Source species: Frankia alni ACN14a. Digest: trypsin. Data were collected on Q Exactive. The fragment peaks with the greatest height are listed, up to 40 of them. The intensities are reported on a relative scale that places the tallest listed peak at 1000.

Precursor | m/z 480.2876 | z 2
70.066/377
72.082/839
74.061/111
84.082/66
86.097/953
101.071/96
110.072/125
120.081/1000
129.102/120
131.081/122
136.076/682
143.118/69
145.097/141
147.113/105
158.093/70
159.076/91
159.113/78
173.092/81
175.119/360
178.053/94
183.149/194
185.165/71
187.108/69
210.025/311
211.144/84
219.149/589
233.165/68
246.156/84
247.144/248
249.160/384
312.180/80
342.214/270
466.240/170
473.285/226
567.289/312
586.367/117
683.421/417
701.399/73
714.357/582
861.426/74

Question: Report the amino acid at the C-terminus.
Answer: R, that is, arginine.

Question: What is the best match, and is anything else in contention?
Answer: YLPLQAVR - 99%

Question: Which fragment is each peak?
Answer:
* 70.066 = Imm-P
* 72.082 = Imm-V
* 86.097 = Imm-L/I
* 101.071 = Imm-Q
* 136.076 = Imm-Y
* 158.093 = y1-NH3
* 175.119 = y1
* 183.149 = internal LP-CO
* 211.144 = internal LP
* 249.160 = a2
* 342.214 = y6^2
* 473.285 = y4
* 586.367 = y5
* 683.421 = y6
Further peaks fit a co-eluting peptide: VFFTGAYR, charge 2, m/z 480.75; its peaks: b2 247.144, y4 466.240, y5 567.289, y6 714.357, y7 861.426